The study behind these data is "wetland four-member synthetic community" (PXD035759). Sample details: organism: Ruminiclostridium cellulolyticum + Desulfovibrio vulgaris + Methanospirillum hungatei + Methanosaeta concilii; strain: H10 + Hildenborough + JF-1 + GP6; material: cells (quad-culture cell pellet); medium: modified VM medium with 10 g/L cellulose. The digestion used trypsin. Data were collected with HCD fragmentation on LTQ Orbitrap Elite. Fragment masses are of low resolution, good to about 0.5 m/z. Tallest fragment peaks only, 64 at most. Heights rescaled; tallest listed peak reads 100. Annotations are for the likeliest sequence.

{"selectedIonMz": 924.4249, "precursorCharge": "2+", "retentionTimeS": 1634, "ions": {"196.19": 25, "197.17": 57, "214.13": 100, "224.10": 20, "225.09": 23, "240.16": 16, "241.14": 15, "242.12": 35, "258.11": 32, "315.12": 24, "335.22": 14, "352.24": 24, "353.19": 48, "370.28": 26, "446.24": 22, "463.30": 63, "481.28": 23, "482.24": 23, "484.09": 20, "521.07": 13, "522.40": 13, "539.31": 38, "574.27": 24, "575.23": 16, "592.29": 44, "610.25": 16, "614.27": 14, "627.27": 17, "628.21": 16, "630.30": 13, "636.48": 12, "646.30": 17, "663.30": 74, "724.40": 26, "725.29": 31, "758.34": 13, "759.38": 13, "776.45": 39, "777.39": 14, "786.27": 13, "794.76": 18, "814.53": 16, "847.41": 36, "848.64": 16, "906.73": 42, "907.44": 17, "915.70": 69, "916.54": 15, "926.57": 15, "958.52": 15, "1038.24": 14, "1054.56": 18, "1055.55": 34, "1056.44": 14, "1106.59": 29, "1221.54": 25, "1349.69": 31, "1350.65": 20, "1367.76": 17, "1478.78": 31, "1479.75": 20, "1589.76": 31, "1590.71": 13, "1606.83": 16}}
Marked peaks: [(335.22, "y3 +NSD"), (463.30, "y4 +K"), (592.29, "y5 +E"), (663.30, "y6 +A"), (776.45, "y7 +L"), (847.41, "y8 +A"), (1106.59, "y10 +MQ"), (1221.54, "y11 +D"), (1349.69, "y13 +GA"), (1478.78, "y14 +E"), (1606.83, "y15 +Q"), (242.12, "b2 +QI"), (370.28, "b3 +Q"), (627.27, "b6 +EGA"), (814.53, "b15^2"), (446.24, "y4-NH3"), (574.27, "y5-H2O"), (646.30, "y6-NH3"), (758.34, "y7-H2O"), (759.38, "y7-NH3"), (958.52, "y9-NH3"), (1589.76, "y15-NH3"), (225.09, "b2-NH3"), (352.24, "b3-H2O"), (353.19, "b3-NH3"), (481.28, "b4-H2O"), (482.24, "b4-NH3"), (539.31, "b5-NH3"), (610.25, "b6-NH3"), (724.40, "b7-H2O"), (725.29, "b7-NH3"), (1054.56, "b10-H2O"), (1055.55, "b10-NH3"), (1367.76, "b13-H2O"), (214.13, "a2"), (915.70, "precursor-H2O^2"), (777.39, "y7 iso1"), (1056.44, "b10-NH3 iso1"), (1350.65, "y13 iso1"), (1479.75, "y14 iso1"), (1590.71, "y15-NH3 iso1")]
Best hit: QIQEGADMQALAEKNSD
ID confidence: 0.99
Not ruled out: nothing close
Modified residues: none; Molecular formula: C74H122N22O31S; Calculated mass: 1846.8367 Da; Intensity explained: 72%; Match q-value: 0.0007; Source protein: peptidylprolyl isomerase (Ccel_3089, B8I055); Location: 237-253; Residues whose order the peaks leave open: Q1-I2, G5-A6, M8-Q9, S16-D17